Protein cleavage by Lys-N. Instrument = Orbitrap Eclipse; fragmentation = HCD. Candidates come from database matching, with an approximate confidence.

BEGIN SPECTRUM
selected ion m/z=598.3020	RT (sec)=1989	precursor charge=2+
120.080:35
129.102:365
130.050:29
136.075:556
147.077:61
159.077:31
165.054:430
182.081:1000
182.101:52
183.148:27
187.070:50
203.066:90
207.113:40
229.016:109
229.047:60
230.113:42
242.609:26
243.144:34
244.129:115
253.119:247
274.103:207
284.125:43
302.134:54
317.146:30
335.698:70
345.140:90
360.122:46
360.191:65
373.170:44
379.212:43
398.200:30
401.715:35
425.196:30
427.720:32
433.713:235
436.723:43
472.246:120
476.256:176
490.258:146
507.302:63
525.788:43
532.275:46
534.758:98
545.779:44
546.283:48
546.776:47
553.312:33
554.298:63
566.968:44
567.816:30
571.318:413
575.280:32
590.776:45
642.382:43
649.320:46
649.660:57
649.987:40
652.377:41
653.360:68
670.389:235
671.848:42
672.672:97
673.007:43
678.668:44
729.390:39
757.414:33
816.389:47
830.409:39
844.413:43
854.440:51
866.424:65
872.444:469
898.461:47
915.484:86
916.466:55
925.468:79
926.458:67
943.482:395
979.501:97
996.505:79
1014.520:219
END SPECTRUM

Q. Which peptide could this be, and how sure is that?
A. KNTQVVSDAAY
Assignment confidence: secure
Other possibilities: none

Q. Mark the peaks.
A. y1 (182.081), y2 (253.119), b2 (243.144), b4 (472.246), b5 (571.318), b6 (670.389), b6²⁺ (335.698), b7 (757.414), b7²⁺ (379.212), b8 (872.444), b8²⁺ (436.723), b9 (943.482), b10 (1014.520), b5-H2O (553.312), b5-NH3 (554.298), b6-H2O (652.377), b6-NH3 (653.360), b8-H2O (854.440), b8-H2O²⁺ (427.720), b9-H2O (925.468), b9-NH3 (926.458), b10-H2O (996.505), a9 (915.484), internal DA-CO (159.077), internal DA (187.070), internal SD (203.066), internal TQ (230.113), internal SDA (274.103), internal VSD-H2O (284.125), internal VSD (302.134), internal SDAA (345.140), internal VSDA (373.170), immonium Y (136.075)

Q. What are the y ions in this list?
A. y1 and y2.